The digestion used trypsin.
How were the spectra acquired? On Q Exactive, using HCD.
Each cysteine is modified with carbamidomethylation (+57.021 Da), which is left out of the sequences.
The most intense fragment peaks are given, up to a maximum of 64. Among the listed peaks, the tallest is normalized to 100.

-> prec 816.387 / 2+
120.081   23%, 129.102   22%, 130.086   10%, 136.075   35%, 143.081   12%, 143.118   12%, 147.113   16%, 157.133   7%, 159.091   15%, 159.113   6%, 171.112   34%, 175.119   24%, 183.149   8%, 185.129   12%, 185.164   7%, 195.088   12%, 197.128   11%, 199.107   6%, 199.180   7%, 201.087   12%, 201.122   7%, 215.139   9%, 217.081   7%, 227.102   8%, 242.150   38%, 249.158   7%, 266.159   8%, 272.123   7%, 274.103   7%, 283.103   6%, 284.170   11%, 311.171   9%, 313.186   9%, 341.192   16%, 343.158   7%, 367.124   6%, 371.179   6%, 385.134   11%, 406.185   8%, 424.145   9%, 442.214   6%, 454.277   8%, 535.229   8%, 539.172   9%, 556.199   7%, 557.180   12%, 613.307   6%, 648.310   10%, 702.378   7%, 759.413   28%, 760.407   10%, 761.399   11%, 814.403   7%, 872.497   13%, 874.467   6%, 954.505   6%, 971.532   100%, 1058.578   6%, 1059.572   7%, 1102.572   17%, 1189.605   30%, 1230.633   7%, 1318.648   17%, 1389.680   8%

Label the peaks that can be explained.
  147.113 y_1 +K
  284.170 y_2 +H
  341.192 y_3 +G
  454.277 y_4 +L
  759.413 y_7 +GTF
  872.497 y_8 +I
  1058.578 y_9 +W
  1230.633 y_11 +GD
  129.102 y_1-H2O
  130.086 y_1-NH3
  266.159 y_2-H2O
  283.103 b_3-H2O
  385.134 b_4-NH3
  556.199 b_6-H2O
  557.180 b_6-NH3
  274.103 GDT internal
  120.081 immonium F
  159.091 immonium W
  1059.572 y_9 isotope

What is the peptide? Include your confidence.
QGDTGDWIGTFLGHK
How sure: strong, 90%
Likely interfering peptide: VAAAESMPLLLECAR, 2+, precursor 815.92. Ions: b_2 171.112, y_1 175.119, b_3 242.150, b_4 313.186, y_3 406.185, y_4 535.229, y_5 648.310, y_6 761.399, y_8 971.532, y_9 1102.572, y_10 1189.605, y_11 1318.648, y_12 1389.680